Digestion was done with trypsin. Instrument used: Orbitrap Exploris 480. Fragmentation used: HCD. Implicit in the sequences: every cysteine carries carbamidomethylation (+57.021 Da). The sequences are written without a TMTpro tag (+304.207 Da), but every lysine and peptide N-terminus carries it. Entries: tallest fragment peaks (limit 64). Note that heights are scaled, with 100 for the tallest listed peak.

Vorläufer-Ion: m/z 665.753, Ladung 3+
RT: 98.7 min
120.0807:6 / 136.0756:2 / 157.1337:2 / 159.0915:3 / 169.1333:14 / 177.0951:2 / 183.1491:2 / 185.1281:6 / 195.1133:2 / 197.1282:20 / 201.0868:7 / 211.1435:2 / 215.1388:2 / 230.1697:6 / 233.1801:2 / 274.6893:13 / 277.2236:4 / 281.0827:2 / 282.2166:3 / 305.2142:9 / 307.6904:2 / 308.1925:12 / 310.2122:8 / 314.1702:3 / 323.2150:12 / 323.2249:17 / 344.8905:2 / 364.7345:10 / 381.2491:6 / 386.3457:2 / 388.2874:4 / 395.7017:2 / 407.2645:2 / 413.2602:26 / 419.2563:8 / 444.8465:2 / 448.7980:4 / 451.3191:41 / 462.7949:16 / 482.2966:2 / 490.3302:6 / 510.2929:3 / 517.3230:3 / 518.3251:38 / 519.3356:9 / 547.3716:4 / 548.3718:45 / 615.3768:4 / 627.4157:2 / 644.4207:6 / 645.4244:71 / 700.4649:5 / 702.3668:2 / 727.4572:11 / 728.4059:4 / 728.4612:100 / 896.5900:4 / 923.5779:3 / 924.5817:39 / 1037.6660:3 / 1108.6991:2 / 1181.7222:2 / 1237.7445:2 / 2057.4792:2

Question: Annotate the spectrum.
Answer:
- internal IA-CO, 157.1337
- internal VP-CO, 169.1333
- internal PL-CO, 183.1491
- internal IA, 185.1281
- internal PP, 195.1133
- internal VP, 197.1282
- internal AE, 201.0868
- internal PL, 211.1435
- y2++, 274.6893
- intact tag, 305.2142
- internal VPL, 310.2122
- internal IAE, 314.1702
- y3++, 323.2150
- internal PVIA, 381.2491
- internal VPLP, 407.2645
- b1, 419.2563
- y1, 451.3191
- a2, 490.3302
- internal PVIAE, 510.2929
- b2, 518.3251
- y2, 548.3718
- b3, 615.3768
- y3-H2O, 627.4157
- y3, 645.4244
- a4, 700.4649
- b4, 728.4612
- a6, 896.5900
- b6, 924.5817
- b7, 1037.6660
- b8, 1108.6991
- b9, 1237.7445

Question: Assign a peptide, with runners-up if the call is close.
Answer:
  NVPLPVIAELPPK 0.99

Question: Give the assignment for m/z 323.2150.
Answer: m/z 323.2150 is identified as y3++, representing the last 3 residues (PPK), charge 2+.